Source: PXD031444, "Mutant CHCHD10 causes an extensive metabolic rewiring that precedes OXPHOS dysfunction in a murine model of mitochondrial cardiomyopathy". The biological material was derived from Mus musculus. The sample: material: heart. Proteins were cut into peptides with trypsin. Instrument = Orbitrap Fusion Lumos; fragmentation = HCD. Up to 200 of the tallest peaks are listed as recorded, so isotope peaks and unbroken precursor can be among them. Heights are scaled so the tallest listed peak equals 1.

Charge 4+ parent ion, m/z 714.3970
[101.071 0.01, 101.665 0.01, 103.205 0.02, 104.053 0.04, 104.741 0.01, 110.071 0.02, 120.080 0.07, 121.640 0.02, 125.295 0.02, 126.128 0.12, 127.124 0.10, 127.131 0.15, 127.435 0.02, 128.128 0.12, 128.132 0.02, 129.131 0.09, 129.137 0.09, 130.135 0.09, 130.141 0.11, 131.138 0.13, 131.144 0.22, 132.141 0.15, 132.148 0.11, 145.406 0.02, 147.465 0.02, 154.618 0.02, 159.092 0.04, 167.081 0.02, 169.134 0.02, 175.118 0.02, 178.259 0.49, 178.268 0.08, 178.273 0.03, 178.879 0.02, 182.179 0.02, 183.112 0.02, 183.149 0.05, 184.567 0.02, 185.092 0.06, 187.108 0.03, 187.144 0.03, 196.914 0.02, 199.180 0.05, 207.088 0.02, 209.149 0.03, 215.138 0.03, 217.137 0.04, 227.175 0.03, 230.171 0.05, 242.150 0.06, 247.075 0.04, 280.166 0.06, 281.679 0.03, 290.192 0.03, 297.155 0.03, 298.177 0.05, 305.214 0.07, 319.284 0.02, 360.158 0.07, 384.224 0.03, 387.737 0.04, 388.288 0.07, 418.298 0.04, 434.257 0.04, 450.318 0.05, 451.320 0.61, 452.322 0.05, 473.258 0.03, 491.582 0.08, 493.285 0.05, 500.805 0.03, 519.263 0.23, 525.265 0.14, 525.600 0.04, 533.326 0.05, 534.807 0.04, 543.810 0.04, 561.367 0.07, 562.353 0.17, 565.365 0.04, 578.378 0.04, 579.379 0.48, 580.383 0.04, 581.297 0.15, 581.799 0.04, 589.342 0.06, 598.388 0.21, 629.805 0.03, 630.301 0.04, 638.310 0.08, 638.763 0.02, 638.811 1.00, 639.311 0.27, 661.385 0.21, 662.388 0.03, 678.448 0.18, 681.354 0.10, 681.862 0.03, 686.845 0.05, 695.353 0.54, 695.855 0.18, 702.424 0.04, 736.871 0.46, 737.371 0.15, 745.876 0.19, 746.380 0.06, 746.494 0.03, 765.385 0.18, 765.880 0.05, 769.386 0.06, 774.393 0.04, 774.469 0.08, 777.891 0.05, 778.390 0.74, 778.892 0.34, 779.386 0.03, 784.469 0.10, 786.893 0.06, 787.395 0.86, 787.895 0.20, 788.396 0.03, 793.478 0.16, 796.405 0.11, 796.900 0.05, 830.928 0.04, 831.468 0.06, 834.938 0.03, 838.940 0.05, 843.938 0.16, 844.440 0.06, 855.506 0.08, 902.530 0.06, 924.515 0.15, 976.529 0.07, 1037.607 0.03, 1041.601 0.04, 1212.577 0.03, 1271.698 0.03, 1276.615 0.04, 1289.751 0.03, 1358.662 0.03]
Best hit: [+304.2071]-FHIENTDDLTTLIIMDVQK[+304.2071]
Est. probability: 99%
PTMs: a TMTpro tag on the N-terminus and a TMTpro tag on K19 | Monoisotopic mass: 2853.5443 Da | Error: +5.1 ppm | Intensity explained: 62% | Bonds covered: 15 of 18 | Protein's organism: Mus musculus | Stretches of unproven order: F1-H2, T6-D7
Annotated peaks: y1 = 451.320, y2 = 579.379, y2(2+) = 290.192, y3 = 678.448, y4 = 793.478, y5 = 924.515, y6 = 1037.607, b2 = 589.342, b3 = 702.424, b4 = 831.468, b5(2+) = 473.258, b7(2+) = 581.297, b8 = 1276.615, b8(2+) = 638.811, b9(2+) = 695.353, b10(2+) = 745.876, b11(2+) = 796.405, y2-H2O = 561.367, y2-NH3 = 562.353, y2-NH3(2+) = 281.679, b8-H2O(2+) = 629.805, b8-NH3(2+) = 630.301, b9-NH3(2+) = 686.845, b10-H2O(2+) = 736.871, b11-H2O(2+) = 787.395, b12-H2O(2+) = 843.938, int LT-CO = 187.144, int LI-CO = 199.180, int LT = 215.138, int LI = 227.175, int MD = 247.075, int IMD = 360.158, imm. Q = 101.071, imm. M = 104.053, imm. H = 110.071, imm. F = 120.080, whole tag = 305.214, reporter = 126.128, reporter = 127.124, reporter = 127.131, reporter = 128.128, reporter = 128.132, reporter = 129.131, reporter = 129.137, reporter = 130.135, reporter = 130.141, reporter = 131.138, reporter = 131.144, reporter = 132.141, reporter = 132.148, y1 iso1 = 452.322, y2 iso1 = 580.383, b7(2+) iso1 = 581.799, b8(2+) iso1 = 639.311, b9(2+) iso1 = 695.855, b10-H2O(2+) iso1 = 737.371, b10(2+) iso1 = 746.380, b11-H2O(2+) iso1 = 787.895, b11-H2O(2+) iso2 = 788.396, b11(2+) iso1 = 796.900, b12-H2O(2+) iso1 = 844.440